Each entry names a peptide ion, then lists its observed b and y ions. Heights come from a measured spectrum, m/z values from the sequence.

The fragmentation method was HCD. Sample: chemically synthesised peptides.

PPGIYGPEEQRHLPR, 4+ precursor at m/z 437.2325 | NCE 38
175.119 27 y1
195.113 7 b2
252.134 35 b3
261.661 3 y4^2
272.172 46 y2
339.712 4 y5^2
365.218 100 b4
385.256 15 y3
387.876 15 y9^3
403.741 41 y6^2
406.883 1 y10^3
468.262 41 y7^2
522.315 27 y4
528.282 13 b5
532.783 75 y8^2
581.310 48 y9^2
585.303 22 b6
609.821 52 y10^2
612.804 1 b11^2
682.356 2 b7
691.352 18 y11^2
747.894 3 y12^2
776.405 15 y13^2
811.398 1 b8

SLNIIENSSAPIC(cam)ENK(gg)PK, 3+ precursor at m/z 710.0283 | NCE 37
147.113 17 y1
201.123 71 b2
244.166 37 y2
315.166 74 b3
428.250 30 b4
445.213 3 y6^2
486.303 25 y3
541.334 6 b5
550.282 32 y8^2
585.800 5 y9^2
600.346 27 y4
670.377 4 b6
729.389 24 y5
889.420 85 y6
1002.504 22 y7
1099.556 100 y8
1170.594 18 y9
1257.626 11 y10
1344.658 7 y11
1458.701 5 y12

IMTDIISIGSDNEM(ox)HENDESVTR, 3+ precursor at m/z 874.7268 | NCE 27
175.119 12 y1
245.132 25 b2
346.180 7 b3
461.206 31 b4
462.267 7 y4
574.291 27 b5
591.310 5 y5
687.375 8 b6
738.805 12 y12^2
774.407 5 b7
796.318 6 y13^2
820.380 8 y7
839.834 8 y14^2
868.345 96 y15^2
924.887 36 y16^2
949.422 9 y8
968.403 100 y17^2
1016.435 11 b18^2
1024.945 84 y18^2
1081.487 16 y19^2
1086.481 7 y9
1139.000 10 y20^2
1189.524 46 y21^2
1255.045 10 y22^2

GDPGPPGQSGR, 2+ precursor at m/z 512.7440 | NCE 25
327.130 3 b4
349.683 21 y7^2
378.193 1 y8^2
424.183 1 b5
426.720 100 y9^2
504.252 2 y5
601.305 4 y6
698.358 6 y7
755.379 4 y8
852.432 2 y9

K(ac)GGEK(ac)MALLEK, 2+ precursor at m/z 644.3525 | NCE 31
147.113 100 y1
228.134 25 b2
276.155 92 y2
285.156 10 b3
389.239 59 y3
393.694 19 b7^2
450.236 38 b8^2
506.778 11 b9^2
559.300 14 y10^2
573.361 10 y5
786.381 46 b7
899.466 75 b8
1012.550 41 b9
1141.592 15 b10

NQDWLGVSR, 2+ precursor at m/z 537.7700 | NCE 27
175.119 5 y1
243.109 44 b2
262.151 22 y2
358.136 24 b3
361.219 6 y3
418.241 80 y4
480.749 4 y8^2
531.325 51 y5
544.215 10 b4
657.299 5 b5
717.404 47 y6
813.389 2 b7
832.431 100 y7

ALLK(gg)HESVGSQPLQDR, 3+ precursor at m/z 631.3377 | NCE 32
175.119 10 y1
185.128 11 b2
290.146 4 y2
298.213 1 b3
314.674 16 y5^2
418.204 9 y3
496.780 3 b8^2
531.289 11 y4
540.350 1 b4
568.807 3 b10^2
628.341 100 y5
676.831 6 y12^2
677.409 2 b5
756.400 6 y6
797.900 5 y13^2
843.432 7 y7
854.442 6 y14^2
893.484 6 b7
900.453 22 y8
992.552 6 b8
999.522 3 y9
1049.574 4 b9
1086.554 4 y10
1136.606 3 b10
1215.596 3 y11
1264.664 3 b11
1352.655 2 y12

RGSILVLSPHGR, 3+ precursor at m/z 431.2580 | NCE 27
175.119 4 y1
185.103 11 y3^2
232.140 7 y2
233.630 42 y4^2
264.169 5 b5^2
277.146 19 y5^2
301.162 1 b3
313.703 9 b6^2
333.688 8 y6^2
369.199 13 y3
370.245 5 b7^2
383.222 3 y7^2
413.761 5 b8^2
414.246 36 b4
466.252 93 y4
527.330 92 b5
553.284 78 y5
626.398 100 b6
666.368 51 y6
739.482 19 b7
765.437 10 y7
826.515 10 b8

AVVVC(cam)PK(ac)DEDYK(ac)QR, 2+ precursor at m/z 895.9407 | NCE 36
171.113 66 b2
175.119 14 y1
270.181 75 b3
303.178 4 y2
369.250 9 b4
473.283 8 y3
631.804 23 y9^2
636.346 48 y4
751.373 17 y5
880.416 43 y6
995.443 33 y7
1165.548 22 y8
1262.601 100 y9
1422.632 38 y10
1521.700 13 y11

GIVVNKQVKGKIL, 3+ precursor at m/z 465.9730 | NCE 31
132.102 12 y1
171.113 49 b2
187.144 2 y3^2
245.186 15 y2
270.181 23 b3
329.237 2 y6^2
369.250 2 b4
370.227 3 b7^2
373.281 3 y3
430.302 10 y4
457.313 13 y8^2
514.335 56 y9^2
558.397 14 y5
563.869 89 y10^2
576.367 4 b11^2
613.403 100 y11^2
657.466 9 y6
785.524 9 y7
913.619 6 y8
1027.662 6 y9

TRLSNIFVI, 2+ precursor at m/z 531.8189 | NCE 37
132.102 18 y1
231.170 17 y2
258.156 2 b2
286.661 2 b5^2
343.203 1 b6^2
458.272 2 b4
572.315 70 b5
685.399 100 b6
805.482 20 y7
832.468 70 b7
931.536 8 b8

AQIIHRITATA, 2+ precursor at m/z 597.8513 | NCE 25
191.103 16 y2
200.103 100 b2
262.140 5 y3
313.187 58 b3
360.219 2 b6^2
363.187 7 y4
385.219 4 y7^2
416.761 6 b7^2
426.271 11 b4
441.761 10 y8^2
467.285 33 b8^2
498.303 43 y9^2
502.804 61 b9^2
553.327 66 b10^2
562.333 21 y10^2
563.330 14 b5
632.373 28 y6
719.431 7 b6
769.432 63 y7
832.515 13 b7
882.516 67 y8
933.563 6 b8
995.600 50 y9
1004.600 9 b9

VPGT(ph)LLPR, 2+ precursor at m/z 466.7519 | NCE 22
197.128 6 b2
254.150 1 b3
272.172 10 y2
385.256 4 y3
417.218 100 y7^2
435.164 1 b4
498.340 4 y4
548.248 1 b5
661.332 5 b6
736.375 8 y6
833.428 9 y7